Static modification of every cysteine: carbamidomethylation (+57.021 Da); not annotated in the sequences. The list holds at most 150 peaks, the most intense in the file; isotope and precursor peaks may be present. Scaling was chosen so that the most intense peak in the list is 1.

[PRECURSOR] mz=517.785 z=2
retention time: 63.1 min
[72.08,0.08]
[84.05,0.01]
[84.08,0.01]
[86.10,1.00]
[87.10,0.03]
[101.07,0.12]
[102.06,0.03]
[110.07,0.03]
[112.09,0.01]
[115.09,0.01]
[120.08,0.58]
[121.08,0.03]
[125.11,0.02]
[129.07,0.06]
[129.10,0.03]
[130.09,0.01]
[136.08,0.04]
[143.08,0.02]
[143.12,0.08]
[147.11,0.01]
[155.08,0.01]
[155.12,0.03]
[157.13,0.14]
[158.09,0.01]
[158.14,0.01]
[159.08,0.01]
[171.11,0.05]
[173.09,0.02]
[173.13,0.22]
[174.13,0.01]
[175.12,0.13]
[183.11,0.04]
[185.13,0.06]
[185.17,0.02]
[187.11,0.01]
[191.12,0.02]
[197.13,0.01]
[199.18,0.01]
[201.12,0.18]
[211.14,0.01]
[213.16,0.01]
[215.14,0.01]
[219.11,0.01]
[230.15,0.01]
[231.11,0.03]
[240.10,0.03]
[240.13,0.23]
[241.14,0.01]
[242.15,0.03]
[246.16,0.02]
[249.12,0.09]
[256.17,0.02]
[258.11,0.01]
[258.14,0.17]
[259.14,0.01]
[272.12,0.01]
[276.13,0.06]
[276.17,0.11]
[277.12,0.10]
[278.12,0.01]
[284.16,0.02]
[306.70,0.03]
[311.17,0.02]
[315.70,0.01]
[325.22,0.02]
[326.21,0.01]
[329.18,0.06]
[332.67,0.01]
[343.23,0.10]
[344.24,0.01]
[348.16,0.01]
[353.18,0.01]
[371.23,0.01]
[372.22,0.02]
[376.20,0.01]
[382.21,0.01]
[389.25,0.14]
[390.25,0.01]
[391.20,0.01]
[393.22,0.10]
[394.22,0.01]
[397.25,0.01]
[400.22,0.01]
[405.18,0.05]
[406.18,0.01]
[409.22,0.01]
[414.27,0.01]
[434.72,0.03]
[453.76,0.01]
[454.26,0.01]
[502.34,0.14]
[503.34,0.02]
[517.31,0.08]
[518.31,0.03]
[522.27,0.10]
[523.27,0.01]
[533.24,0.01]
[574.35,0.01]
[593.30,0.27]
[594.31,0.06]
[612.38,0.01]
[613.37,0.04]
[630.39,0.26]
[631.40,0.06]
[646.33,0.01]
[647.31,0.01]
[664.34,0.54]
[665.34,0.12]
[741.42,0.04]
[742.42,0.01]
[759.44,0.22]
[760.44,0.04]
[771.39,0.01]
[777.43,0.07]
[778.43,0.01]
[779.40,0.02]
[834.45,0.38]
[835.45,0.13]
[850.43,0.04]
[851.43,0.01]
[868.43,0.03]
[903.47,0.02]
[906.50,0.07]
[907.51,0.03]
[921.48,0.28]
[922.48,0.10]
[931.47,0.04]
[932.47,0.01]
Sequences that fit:
1) GAFEQIITR, tentative, 50%
2) GAFEQILTR, tentative, 50%
Observed mass: 1033.555 Da
Assigned peaks under the best match: 175.12 y_1+, 276.17 y_2+, 389.25 y_3+, 502.34 y_4+, 630.39 y_5+, 315.70 y_5++, 759.44 y_6+, 906.50 y_7+, 453.76 y_7++, 129.07 b_2+, 276.13 b_3+, 405.18 b_4+, 158.09 y_1-NH3+, 372.22 y_3-NH3+, 612.38 y_5-H2O+, 613.37 y_5-NH3+, 306.70 y_5-H2O++, 741.42 y_6-H2O+, 101.07 a_2+, 191.12 internal AF-CO, 197.13 internal IT-H2O, 215.14 internal IT, 219.11 internal AF, 240.10 internal EQ-H2O, 242.15 internal QI, 249.12 internal FE-CO, 258.11 internal EQ, 277.12 internal FE, 348.16 internal AFE, 84.05 imm E-H2O, 86.10 imm L/I, 102.06 imm E, 112.09 imm R-NH3, 120.08 imm F, 87.10 imm L/I iso1, 121.08 imm F iso1, 278.12 internal FE iso1, 390.25 y_3+ iso1, 406.18 b_4+ iso1, 454.26 y_7++ iso1, 503.34 y_4+ iso1, 631.40 y_5+ iso1, 742.42 y_6-H2O+ iso1, 760.44 y_6+ iso1, 907.51 y_7+ iso1

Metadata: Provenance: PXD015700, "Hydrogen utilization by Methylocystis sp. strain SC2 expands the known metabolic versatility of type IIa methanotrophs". The biological material was derived from Methylocystis hydrogenophila. Peptides were generated by digestion with trypsin. Instrument used: Q Exactive.